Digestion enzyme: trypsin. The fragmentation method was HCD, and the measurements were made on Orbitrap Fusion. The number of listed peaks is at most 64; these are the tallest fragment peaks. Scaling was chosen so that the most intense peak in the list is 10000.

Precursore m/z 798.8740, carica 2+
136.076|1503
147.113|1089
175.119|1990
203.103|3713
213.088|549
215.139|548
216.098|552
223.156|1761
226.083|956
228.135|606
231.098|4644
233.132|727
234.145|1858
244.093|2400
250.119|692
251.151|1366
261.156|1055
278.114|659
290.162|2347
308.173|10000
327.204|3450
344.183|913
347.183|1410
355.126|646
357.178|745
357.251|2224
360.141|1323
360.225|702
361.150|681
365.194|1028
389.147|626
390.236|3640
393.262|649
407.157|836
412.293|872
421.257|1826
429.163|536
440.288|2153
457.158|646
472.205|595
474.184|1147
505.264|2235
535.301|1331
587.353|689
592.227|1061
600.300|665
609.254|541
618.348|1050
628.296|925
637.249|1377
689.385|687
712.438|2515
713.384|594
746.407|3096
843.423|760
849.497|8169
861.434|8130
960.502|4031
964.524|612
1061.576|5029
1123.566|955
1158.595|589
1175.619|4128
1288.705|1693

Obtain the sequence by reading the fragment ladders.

Neutral mass 1595.733 Da (precursor m/z 798.8740, 2+).

The y ladder begins at 19.018 (water plus a proton) and is read from the C-terminus:
y1 147.113: +128.095 = K
y2 234.145: +87.032 = S
y(n) 390.236: +156.091 = maybe R, or G + V; order not shown
y(n) 505.264: +115.028 = D
y(n) 618.348: +113.084 = L/I
y(n) 689.385: +71.037 = A
y(n) 746.407: +57.022 = G
y(n) 861.434: +115.027 = perhaps D
y(n) 960.502: +99.068 = V
y(n) 1123.566: +163.064 = Y
Between the last y ion and the whole peptide (MH+): 473.17 = an unassigned stretch

Reading the b ions from the N-terminus, with a proton (1.007) as the start:
b2 231.098: +230.091 = maybe E + T, or M + V; order not shown
b3 360.141: +129.043 = E
b4 474.184: +114.043 = N
b5 637.249: +163.065 = Y

These singly charged ions give only part of the sequence: (230.091 Da)ENYV(115.027 Da)GALD(156.091 Da)SK. Mass does not tell L from I, so L stands for either.

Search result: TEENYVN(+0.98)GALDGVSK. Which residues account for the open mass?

The gap of 230.091 is TE, calculated 230.090.
The gap of 115.027 is N(+0.98), calculated 115.027.
The gap of 156.091 is GV, calculated 156.090.
Its calculated mass is 1595.731 Da, and the precursor gives 1595.733.

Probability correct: 0.99
Ion assignments:
ion	m/z
imm. Y	136.076
y1	147.113
a2	203.103
b2-18	213.088
b2	231.098
y2	234.145
internal-N(+0.98)GA	244.093
internal-N(+0.98)GAL	357.178
b3	360.141
y8-17(2+)	365.194
internal-ENY-18	389.147
y4	390.236
internal-ENY	407.157
b4-17	457.158
b4	474.184
y5	505.264
a5	609.254
y6	618.348
b5	637.249
y7	689.385
y8	746.407
y9-18	843.423
y9	861.434
y10	960.502
y11	1123.566